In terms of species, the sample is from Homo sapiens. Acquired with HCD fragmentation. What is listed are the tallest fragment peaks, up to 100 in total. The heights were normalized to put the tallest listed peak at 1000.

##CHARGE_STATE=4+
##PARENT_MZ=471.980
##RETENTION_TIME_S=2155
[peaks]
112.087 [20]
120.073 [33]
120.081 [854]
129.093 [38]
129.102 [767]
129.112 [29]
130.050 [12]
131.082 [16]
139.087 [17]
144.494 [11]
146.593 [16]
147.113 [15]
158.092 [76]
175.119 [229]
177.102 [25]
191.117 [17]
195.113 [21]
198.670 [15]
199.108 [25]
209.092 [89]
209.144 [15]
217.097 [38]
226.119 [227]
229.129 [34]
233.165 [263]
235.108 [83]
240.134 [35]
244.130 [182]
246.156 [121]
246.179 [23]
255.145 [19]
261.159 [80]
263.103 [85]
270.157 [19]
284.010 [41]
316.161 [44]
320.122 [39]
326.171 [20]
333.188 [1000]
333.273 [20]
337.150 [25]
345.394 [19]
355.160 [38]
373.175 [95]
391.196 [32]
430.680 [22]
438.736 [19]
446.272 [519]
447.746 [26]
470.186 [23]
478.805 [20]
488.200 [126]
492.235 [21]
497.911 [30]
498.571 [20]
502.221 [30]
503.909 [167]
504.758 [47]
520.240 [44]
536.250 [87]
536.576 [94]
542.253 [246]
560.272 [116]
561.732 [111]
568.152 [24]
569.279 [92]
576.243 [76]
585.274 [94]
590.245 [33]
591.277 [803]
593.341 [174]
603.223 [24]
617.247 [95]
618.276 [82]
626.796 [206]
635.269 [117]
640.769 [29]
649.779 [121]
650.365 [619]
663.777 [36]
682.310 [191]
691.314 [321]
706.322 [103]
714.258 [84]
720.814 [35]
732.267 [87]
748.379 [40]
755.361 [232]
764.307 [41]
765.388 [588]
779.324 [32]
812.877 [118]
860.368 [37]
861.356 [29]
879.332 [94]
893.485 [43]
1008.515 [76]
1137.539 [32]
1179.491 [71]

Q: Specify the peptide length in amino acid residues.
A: 16 residues.

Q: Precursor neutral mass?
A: The neutral mass is 1883.891 Da, from (m/z − 1.00728) × 4.

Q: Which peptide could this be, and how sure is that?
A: IFDKEDEDKDGFISAR (very high, 99%)

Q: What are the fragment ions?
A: y3 333.188, immonium F 120.081, y15^3+ 591.277, y6 650.365, y7 765.388, y4 446.272, y12^2+ 691.314, a2 233.165, y14^3+ 542.253, y13^2+ 755.361, y1 175.119, y11^2+ 626.796, y12-H2O^2+ 682.310, b4-NH3^2+ 244.130, y5 593.341, y13^3+ 503.909, b8-NH3^2+ 488.200, y2 246.156, y14^2+ 812.877, y10-H2O^2+ 560.272, int DKE 373.175, y10^2+ 569.279, int FD 263.103, int FD-CO 235.108, b10^2+ 618.276, b2 261.159, y1-NH3 158.092, y9 1008.515, y9^2+ 504.758, int FDKE 520.240, y3-NH3 316.161, y8 893.485, int DGF 320.122, int DKE-H2O 355.160, b7-NH3 860.368, y2-NH3 229.129, int FDK 391.196, immonium R 129.112, immonium R-NH3 112.087, y8-NH3^2+ 438.736

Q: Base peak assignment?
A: m/z 333.188 corresponds to y3, i.e. the last 3 residues (SAR), charge 1+.

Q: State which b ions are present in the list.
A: b2 and b10.

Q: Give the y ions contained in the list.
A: y1, y2, y3, y4, y5, y6, y7, y8, y9, y10, y11, y12, y13, y14 and y15.

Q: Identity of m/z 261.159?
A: Ion b2 is the peak at m/z 261.159: the first 2 residues (IF), charge 1+.